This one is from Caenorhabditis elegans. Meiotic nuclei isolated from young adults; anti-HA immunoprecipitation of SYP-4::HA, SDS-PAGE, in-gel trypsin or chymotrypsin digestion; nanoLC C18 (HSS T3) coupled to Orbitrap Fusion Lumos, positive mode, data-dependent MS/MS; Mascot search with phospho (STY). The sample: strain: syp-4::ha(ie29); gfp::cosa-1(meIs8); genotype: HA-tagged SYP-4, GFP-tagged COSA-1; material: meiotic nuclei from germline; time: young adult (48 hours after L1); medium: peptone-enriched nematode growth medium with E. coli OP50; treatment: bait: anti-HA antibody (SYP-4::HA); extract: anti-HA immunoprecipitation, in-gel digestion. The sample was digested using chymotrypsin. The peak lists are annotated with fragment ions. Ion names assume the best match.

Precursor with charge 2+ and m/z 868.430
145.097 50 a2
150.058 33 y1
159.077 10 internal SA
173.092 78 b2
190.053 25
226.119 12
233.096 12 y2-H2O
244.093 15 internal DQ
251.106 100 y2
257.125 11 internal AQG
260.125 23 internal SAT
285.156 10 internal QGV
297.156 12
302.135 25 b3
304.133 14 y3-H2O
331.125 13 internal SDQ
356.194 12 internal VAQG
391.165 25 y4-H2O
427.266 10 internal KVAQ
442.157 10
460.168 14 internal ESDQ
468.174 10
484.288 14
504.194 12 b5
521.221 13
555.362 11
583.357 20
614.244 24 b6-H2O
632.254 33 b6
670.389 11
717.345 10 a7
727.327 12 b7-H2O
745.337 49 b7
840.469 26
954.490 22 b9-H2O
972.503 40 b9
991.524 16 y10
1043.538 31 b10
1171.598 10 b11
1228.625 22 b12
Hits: {"TAESDQIKVAQGVSATM": "confident, 99%"}
Modifications: none
Chemical formula: C71H122N20O28S
Theoretical neutral mass: 1734.8458 Da
Matched intensity: 82%
Cleavages seen: 11 of 16
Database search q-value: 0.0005
Precursor neutral mass: 1734.845 Da
Order not fixed by the main ion series: T1-A2, S4-D5, K8-V9, V13-A15